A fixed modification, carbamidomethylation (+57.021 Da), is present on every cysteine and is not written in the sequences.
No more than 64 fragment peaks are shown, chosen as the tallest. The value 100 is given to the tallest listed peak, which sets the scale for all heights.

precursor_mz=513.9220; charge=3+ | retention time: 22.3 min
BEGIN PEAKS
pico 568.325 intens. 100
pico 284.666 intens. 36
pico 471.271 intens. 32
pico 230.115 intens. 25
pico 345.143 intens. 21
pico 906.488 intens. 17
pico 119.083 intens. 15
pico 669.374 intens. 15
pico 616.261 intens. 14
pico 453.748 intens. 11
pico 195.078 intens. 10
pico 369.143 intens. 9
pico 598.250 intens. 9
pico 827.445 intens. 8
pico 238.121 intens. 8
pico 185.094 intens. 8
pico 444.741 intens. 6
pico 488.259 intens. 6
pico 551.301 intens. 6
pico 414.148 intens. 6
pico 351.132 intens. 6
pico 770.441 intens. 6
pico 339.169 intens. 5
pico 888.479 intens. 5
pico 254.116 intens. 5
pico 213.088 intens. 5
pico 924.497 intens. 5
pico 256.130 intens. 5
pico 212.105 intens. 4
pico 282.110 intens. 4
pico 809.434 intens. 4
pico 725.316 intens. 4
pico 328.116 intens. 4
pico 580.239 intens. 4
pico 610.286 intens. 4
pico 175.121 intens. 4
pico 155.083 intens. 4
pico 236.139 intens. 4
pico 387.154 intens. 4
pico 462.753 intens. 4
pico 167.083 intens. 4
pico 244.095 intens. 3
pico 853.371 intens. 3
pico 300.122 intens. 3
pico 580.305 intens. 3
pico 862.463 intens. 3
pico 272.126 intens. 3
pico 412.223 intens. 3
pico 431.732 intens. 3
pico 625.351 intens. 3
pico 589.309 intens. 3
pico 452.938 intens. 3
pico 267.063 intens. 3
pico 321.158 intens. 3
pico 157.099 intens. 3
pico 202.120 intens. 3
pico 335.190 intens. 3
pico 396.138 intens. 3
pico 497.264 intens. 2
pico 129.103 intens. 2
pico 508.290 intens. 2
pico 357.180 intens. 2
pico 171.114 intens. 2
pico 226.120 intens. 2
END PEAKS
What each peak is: 568.325 y(5); 284.666 y(5)++; 471.271 y(4); 230.115 b(2); 345.143 b(3); 906.488 y(9)-H2O; 669.374 y(6); 616.261 b(6); 453.748 y(9)-H2O++; 598.250 b(6)-H2O; 827.445 y(8); 238.121 internal-PGT-H2O; 185.094 internal-PS; 551.301 y(5)-NH3; 254.116 internal-PSS-H2O; 213.088 b(2)-NH3; 924.497 y(9); 256.130 internal-PGT; 212.105 b(2)-H2O; 282.110 internal-DPS-H2O; 809.434 y(8)-H2O; 328.116 b(3)-NH3; 175.121 y(1); 155.083 internal-PG; 236.139 y(4)++; 387.154 internal-DPSS; 462.753 y(9)++; 167.083 internal-PS-H2O; 244.095 internal-QD; 853.371 b(9)-H2O; 300.122 internal-DPS; 272.126 internal-PSS; 589.309 y(12)-H2O++; 157.099 internal-PS-CO; 202.120 a(2); 335.190 y(6)++; 497.264 y(10)-H2O++; 357.180 internal-PGTT; 226.120 internal-PQ
Top hit: TQDPSSPGTTPPQAR, firm
Calculated monoisotopic mass: 1538.7325 Da | Mass error: +7.6 ppm | Share of listed intensity explained: 77% | Neutral mass: 1538.744 Da | Residues the ladder does not order: T1-Q2, P4-S6, G8-T9, P12-A14

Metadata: The sample was prepared from Homo sapiens. The digestion used trypsin. Ions fragmented via HCD.